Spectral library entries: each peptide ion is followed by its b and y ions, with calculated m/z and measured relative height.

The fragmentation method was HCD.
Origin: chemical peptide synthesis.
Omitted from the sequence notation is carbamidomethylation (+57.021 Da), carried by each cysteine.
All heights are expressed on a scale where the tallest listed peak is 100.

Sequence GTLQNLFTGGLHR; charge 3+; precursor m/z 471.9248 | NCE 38
156.593	3	y2++
159.076	16	b2+
175.119	48	y1+
213.135	2	y3++
241.645	4	y4++
270.156	10	y5++
272.160	1	b3+
312.178	23	y2+
320.680	9	y6++
394.214	4	y7++
425.262	8	y3+
482.283	20	y4+
514.262	2	b5+
539.305	83	y5+
627.346	2	b6+
640.353	100	y6+
787.421	50	y7+
900.505	12	y8+
1014.548	11	y9+

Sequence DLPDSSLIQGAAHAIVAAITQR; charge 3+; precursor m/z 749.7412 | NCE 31
175.119	100	y1+
229.118	29	b2+
326.171	13	b3+
404.225	13	y3+
517.309	10	y4+
540.320	14	y10++
588.346	26	y5+
611.357	5	y12++
639.867	28	y13++
659.383	44	y6+
703.897	31	y14++
758.452	53	y7+
760.439	51	y15++
816.981	23	y16++
860.497	28	y17++
871.536	31	y8+
904.013	42	y18++
942.573	29	y9+
961.526	45	y19++
1010.053	60	y20++
1079.632	18	y10+
1150.669	7	y11+
1278.728	13	y13+
1406.786	8	y14+

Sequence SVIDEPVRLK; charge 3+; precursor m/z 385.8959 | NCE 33
147.113	8	y1+
187.108	16	b2+
260.197	3	y2+
306.713	26	y5++
371.235	3	y6++
416.298	13	y3+
428.748	4	y7++
485.290	3	y8++
515.366	12	y4+
612.419	100	y5+
741.462	39	y6+
856.489	54	y7+

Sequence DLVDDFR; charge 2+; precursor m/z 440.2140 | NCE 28
175.119	3	y1+
229.118	43	b2+
322.187	56	y2+
326.158	4	y5++
328.187	2	b3+
437.214	15	y3+
552.241	59	y4+
651.310	100	y5+

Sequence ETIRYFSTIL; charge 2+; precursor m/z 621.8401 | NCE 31
132.102	26	y1+
231.098	3	b2+
245.186	25	y2+
405.711	2	b6++
449.227	2	b7++
499.751	2	b8++
500.283	5	b4+
663.346	4	b5+
810.414	13	b6+
897.446	15	b7+
899.499	2	y7+
998.494	100	b8+
1012.583	2	y8+
1111.578	22	b9+

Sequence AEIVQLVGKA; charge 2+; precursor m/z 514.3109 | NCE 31
201.087	100	b2+
218.150	13	y2+
275.171	51	y3+
314.171	45	b3+
374.240	36	y4+
413.239	7	b4+
487.324	33	y5+
541.298	8	b5+
615.382	45	y6+
654.382	11	b6+
714.451	76	y7+
827.535	62	y8+
956.578	7	y9+

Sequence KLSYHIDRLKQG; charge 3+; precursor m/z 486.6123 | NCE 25
204.098	9	y2+
242.186	6	b2+
301.193	6	y5++
315.174	6	b5++
332.193	3	y3+
371.716	4	b6++
415.248	9	y7++
483.778	12	y8++
507.280	4	b8++
563.822	6	b9++
565.309	6	y9++
601.378	1	y5+
608.825	82	y10++
627.870	38	b10++
629.341	6	b5+
665.367	100	y11++
716.405	10	y6+
829.489	8	y7+
857.452	3	b7+
1013.553	1	b8+
1126.637	1	b9+

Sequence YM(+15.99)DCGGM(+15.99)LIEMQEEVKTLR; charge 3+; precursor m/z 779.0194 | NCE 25
175.119	8	y1+
288.203	3	y2+
311.106	23	b2+
389.251	6	y3+
426.133	9	b3+
517.346	4	y4+
567.303	7	y9++
586.164	4	b4+
616.414	4	y5+
631.824	10	y10++
688.366	7	y11++
700.207	2	b6+
744.908	8	y12++
745.457	3	y6+
818.426	7	y13++
846.937	8	y14++
847.242	6	b7+
874.499	11	y7+
875.447	28	y15++
955.463	22	y16++
960.326	6	b8+
1002.558	8	y8+
1012.976	100	y17++
1073.410	3	b9+
1086.494	3	y18++
1133.598	7	y9+
1202.453	4	b10+
1262.641	14	y10+
1375.725	4	y11+

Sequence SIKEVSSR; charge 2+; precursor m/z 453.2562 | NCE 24
175.119	7	y1+
201.123	12	b2+
262.151	1	y2+
329.218	3	b3+
349.183	10	y3+
353.198	100	y6++
409.740	7	y7++
448.251	22	y4+
458.261	9	b4+
557.329	3	b5+
577.294	49	y5+
705.389	53	y6+

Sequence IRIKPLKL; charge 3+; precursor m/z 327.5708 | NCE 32
132.102	7	y1+
256.189	3	b4++
260.197	32	y2+
270.192	23	b2+
304.716	25	b5++
361.258	12	b6++
383.277	39	b3+
425.305	11	b7++
434.311	33	y7++
511.371	100	b4+
598.429	2	y5+
608.424	12	b5+
721.508	25	b6+